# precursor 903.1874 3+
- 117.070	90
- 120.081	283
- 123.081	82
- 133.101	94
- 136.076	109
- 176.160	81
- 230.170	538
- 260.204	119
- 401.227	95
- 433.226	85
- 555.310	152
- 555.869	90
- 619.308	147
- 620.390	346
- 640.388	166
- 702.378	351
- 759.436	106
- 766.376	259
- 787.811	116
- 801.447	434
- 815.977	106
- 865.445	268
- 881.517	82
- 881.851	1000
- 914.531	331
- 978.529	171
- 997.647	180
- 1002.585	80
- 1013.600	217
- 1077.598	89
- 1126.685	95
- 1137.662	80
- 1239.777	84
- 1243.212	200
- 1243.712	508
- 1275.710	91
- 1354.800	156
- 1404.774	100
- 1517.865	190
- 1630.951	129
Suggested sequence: [TMT6plex]-GM[Oxidation]GGAFVLVLYDEIK[TMT6plex]K[TMT6plex]YT
Match confidence: 0.99
Mods: a TMT 6/10/11-plex tag on the N-terminus, oxidation on M2, a TMT 6/10/11-plex tag on K15 and a TMT 6/10/11-plex tag on K16
Molecular formula: C118[13C]12H206N23[15N]3O33S
Error: +4.8 ppm
Matched intensity: 78%
Backbone bonds with an ion: 12 of 17
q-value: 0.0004
Organism: Mus musculus
Observed mass: 2706.540 Da
Residues whose order the peaks leave open: G1-M2, G3-A5, K16-T18
Ions assigned: 120.081 -> imm. F, 136.076 -> imm. Y, 230.170 -> whole tag, 555.310 -> b(5)-CH4SO, 555.869 -> y(5)^2, 619.308 -> b(5), 620.390 -> y(6)^2, 640.388 -> y(3), 702.378 -> b(6)-CH4SO, 759.436 -> y(8)^2, 766.376 -> b(6), 801.447 -> b(7)-CH4SO, 815.977 -> y(9)^2, 865.445 -> b(7), 881.851 -> p-CH4SO^3, 914.531 -> b(8)-CH4SO, 978.529 -> b(8), 997.647 -> y(4), 1013.600 -> b(9)-CH4SO, 1077.598 -> b(9), 1126.685 -> b(10)-CH4SO, 1137.662 -> y(16)^2, 1239.777 -> y(6), 1354.800 -> y(7), 1404.774 -> b(12)-CH4SO, 1517.865 -> y(8), 1630.951 -> y(9)

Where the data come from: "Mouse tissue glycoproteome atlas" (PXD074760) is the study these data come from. Origin (species): Mus musculus. Sample details: strain: C57BL/6N; material: small intestine; extract: glycopeptide enriched (ZIC-HILIC); sex: 5 male and 5 female mice plus pooled reference in one TMT set. Proteins were subjected to digestion with trypsin. Instrument used: Orbitrap Exploris 240. Fragmentation used: HCD.